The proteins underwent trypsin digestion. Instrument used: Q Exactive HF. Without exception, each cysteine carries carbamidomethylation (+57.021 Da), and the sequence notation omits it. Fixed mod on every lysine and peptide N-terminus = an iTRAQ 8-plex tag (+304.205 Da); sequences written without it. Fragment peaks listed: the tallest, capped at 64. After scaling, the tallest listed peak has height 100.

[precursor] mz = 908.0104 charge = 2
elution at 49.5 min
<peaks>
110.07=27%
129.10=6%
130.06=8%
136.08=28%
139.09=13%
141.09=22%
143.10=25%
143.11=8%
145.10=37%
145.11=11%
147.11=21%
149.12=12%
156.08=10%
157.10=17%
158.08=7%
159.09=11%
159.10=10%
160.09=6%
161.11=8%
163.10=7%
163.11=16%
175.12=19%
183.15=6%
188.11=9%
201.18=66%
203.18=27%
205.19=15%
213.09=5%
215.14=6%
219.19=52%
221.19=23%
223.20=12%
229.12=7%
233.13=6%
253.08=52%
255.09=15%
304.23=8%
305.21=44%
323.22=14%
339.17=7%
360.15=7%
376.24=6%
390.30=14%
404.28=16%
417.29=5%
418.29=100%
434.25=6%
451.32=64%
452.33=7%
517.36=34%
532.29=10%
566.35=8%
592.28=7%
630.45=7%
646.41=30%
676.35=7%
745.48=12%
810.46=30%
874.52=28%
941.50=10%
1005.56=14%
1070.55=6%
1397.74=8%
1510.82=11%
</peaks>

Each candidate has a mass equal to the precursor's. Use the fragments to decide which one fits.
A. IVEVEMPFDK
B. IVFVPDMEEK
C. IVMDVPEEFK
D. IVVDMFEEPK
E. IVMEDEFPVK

A
b and y ions matched in the spectrum: 12 for A, 4 for B, 4 for C, 4 for D and 4 for E.

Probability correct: 0.99
Fragment ions:
* 451.32 = y1+
* 566.35 = y2+
* 810.46 = y4+
* 941.50 = y5+
* 1070.55 = y6+
* 1397.74 = y9+
* 418.29 = b1+
* 517.36 = b2+
* 646.41 = b3+
* 745.48 = b4+
* 874.52 = b5+
* 1005.56 = b6+
* 390.30 = a1+
* 360.15 = int. PFD